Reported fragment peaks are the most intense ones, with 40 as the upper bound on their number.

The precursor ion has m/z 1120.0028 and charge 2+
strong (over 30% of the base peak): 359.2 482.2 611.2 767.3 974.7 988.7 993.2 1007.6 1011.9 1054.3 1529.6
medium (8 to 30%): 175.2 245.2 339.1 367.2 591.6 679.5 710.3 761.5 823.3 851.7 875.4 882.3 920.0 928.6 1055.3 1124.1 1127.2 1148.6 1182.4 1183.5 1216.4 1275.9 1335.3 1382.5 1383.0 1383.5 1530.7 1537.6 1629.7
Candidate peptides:
- (-17.03)-QAALDEVFAEKGDDMNYPSR, 0.99
Modified residues: cyclisation to pyroglutamate on the N-terminus
Calculated monoisotopic mass: 2237.9899 Da
Precursor error: +0.5 ppm
Explained intensity: 56%
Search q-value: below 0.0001
Protein match: 6-phosphogluconolactonase (pgl, Q118T7)
Position in protein: 199-218
Species: Trichodesmium erythraeum
Stretches of unproven order: Q1-A3, A9-E10, G12-D13, M15-Y17, P18-S19
Peak identities: y1 (175.2) | y3 (359.2) | y6 (767.3) | y7 (882.3) | y9 (1054.3) | y10 (1182.4) | y10++ (591.6) | y12 (1382.5) | y13 (1529.6) | y17++ (993.2) | b4 (367.2) | b5 (482.2) | b6 (611.2) | b7 (710.3) | b13++ (679.5) | a4 (339.1) | y9 13C (1055.3) | y10 13C (1183.5) | y13 13C (1530.7)

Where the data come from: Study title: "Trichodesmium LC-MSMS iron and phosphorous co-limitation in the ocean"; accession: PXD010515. Source organism: Trichodesmium erythraeum IMS101. Conditions of this sample: strain: IMS101. The digesting enzyme was trypsin. The instrument was Orbitrap Fusion. The fragment scans are low resolution (about ±0.5 m/z).